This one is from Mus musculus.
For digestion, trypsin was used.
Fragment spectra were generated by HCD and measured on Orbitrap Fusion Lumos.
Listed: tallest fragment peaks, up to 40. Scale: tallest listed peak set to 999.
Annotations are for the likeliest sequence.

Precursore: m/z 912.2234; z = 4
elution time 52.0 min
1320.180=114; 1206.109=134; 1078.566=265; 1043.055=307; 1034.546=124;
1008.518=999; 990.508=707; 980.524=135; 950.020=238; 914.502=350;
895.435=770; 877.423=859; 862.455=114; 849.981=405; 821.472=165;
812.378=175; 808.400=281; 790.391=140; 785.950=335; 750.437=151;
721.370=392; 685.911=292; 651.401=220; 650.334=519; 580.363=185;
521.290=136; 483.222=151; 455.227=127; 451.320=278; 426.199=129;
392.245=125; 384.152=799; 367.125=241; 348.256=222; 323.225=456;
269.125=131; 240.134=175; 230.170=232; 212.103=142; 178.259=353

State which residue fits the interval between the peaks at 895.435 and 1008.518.
The residue matching the gap of 113.083 is leucine or isoleucine (L/I), residue mass 113.084.

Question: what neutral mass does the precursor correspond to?
3644.864 Da, where the mass equals 4 times (m/z − 1.00728).

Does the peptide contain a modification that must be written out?
Yep: a TMTpro tag on the N-terminus, a TMTpro tag on K25 and a TMTpro tag on K28.

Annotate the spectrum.
451.32  y1 +K[+304.2071]
580.36  y2 +E
651.40  y3 +A
685.91  y7^2
750.44  y8^2 +E
785.95  y9^2 +A
821.47  y10^2 +A
849.98  y11^2 +G
914.50  y12^2 +E
950.02  y13^2 +A
1043.06  y15^2 +GE
1078.57  y16^2 +A
392.25  b1 +[+304.2071]-S
521.29  b2 +E
650.33  b3 +E
721.37  b4 +A
808.40  b5 +S
895.44  b6 +S
1008.52  b7 +L
1034.55  y15-NH3^2
790.39  b5-H2O
877.42  b6-H2O
990.51  b7-H2O
980.52  a7
212.10  internal PN
269.13  internal PNG
384.15  internal PNGD
483.22  internal PNGDV

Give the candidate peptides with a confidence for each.
  [+304.2071]-SEEASSLPNGDVAGEAEGAAEGTEK[+304.2071]AEK[+304.2071], 0.99

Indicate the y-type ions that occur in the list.
y1, y2, y3, y7, y8, y9, y10, y11, y12, y13, y15 and y16.

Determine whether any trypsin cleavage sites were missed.
Number missed: 1, directly after K25.

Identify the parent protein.
SH3 domain-binding glutamic acid-rich protein (Sh3bgr, Q9WUZ7), residues 108 to 135.

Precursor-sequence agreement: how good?
Error +4.7 ppm vs. calculated m/z 912.2191.